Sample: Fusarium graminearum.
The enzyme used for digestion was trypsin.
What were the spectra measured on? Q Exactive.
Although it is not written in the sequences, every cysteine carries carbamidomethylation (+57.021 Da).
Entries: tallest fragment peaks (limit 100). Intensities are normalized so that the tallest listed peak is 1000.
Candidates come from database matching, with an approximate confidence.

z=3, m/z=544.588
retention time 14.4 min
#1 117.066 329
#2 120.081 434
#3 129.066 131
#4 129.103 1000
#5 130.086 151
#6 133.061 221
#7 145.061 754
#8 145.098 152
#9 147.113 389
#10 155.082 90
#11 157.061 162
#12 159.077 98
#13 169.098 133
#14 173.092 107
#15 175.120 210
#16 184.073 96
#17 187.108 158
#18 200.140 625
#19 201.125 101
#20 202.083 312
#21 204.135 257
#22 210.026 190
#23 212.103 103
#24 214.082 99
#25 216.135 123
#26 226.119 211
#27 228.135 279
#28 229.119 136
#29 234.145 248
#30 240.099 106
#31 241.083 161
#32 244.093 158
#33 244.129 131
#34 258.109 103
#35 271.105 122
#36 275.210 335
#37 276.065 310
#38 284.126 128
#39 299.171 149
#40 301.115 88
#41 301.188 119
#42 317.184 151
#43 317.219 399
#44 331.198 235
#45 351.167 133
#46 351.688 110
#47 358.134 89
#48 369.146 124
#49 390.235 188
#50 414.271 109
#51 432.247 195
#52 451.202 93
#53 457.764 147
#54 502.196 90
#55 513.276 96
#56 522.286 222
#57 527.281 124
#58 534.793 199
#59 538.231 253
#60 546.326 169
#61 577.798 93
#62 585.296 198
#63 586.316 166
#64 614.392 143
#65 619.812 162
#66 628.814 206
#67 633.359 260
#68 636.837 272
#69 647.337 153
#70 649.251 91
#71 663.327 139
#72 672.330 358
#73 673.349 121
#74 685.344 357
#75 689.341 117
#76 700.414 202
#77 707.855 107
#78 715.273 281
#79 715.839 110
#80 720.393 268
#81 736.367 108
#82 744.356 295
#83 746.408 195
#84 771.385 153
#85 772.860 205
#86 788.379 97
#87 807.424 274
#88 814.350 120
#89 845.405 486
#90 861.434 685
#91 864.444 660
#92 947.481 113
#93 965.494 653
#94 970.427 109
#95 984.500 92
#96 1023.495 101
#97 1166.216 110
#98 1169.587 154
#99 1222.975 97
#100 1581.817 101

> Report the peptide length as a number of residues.
Residues: 18.

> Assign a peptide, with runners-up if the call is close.
  SGGSSSGFTGSSSGVDKK	99%

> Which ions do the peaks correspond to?
a2 = 117.066, immonium F = 120.081, y1-H2O = 129.103, y1-NH3 = 130.086, b2 = 145.061, y1 = 147.113, b3-H2O = 184.073, y3-NH3²⁺ = 187.108, b3 = 202.083, internal SGV-H2O = 226.119, internal SGV = 244.129, b4-H2O = 271.105, y2 = 275.210, y6²⁺ = 317.184, b5-H2O = 358.134, y3 = 390.235, b7-H2O = 502.196, y5 = 546.326, y12²⁺ = 585.296, y13-H2O²⁺ = 619.812, y13²⁺ = 628.814, y6 = 633.359, y14-H2O²⁺ = 663.327, y14²⁺ = 672.330, y15²⁺ = 715.839, y7 = 720.393, y16²⁺ = 744.356, y17²⁺ = 772.860, y8 = 807.424, y9 = 864.444, y10-H2O = 947.481, y10 = 965.494, y12 = 1169.587

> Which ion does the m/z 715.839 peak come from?
The peak at m/z 715.839 is assigned to y15²⁺, which represents the last 15 residues (SSSGFTGSSSGVDKK), charge 2+.

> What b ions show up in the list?
b2 and b3.